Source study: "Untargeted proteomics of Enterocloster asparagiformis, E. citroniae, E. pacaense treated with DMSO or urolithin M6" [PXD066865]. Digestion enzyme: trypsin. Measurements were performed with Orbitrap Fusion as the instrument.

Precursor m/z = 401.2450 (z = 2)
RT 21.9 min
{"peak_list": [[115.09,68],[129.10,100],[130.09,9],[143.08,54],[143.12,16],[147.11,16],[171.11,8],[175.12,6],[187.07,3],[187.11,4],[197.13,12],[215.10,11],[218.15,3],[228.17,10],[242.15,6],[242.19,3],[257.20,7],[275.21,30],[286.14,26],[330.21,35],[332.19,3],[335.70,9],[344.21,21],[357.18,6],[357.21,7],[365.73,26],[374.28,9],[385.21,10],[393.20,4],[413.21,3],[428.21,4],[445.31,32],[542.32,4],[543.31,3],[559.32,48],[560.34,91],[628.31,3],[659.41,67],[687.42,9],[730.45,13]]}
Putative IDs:
- AAVDAVKK, probability 0.99
Modifications: none
Elemental formula: C35H64N10O11
Calculated monoisotopic mass: 800.4756 Da
Precursor mass error: -0.2 ppm
Backbone bonds with an ion: 7 of 7
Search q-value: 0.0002
Residues whose order the peaks leave open: none
Ions assigned: 129.10 y1-H2O, 560.34 y5, 115.09 a2, 659.41 y6, 143.08 b2, 330.21 y6 2+, 445.31 y4, 275.21 y2, 365.73 y7 2+, 286.14 internal-AVD, 147.11 y1, 143.12 internal-AV-CO, 730.45 y7, 215.10 internal-VD, 385.21 internal-VDAV, 228.17 internal-VK, 130.09 y1-NH3, 374.28 y3, 171.11 internal-AV, 357.21 y7-NH3 2+, 257.20 y2-H2O, 357.18 b4, 242.15 b3, 187.11 internal-VD-CO, 542.32 y5-H2O, 428.21 b5, 543.31 y5-NH3, 187.07 internal-DA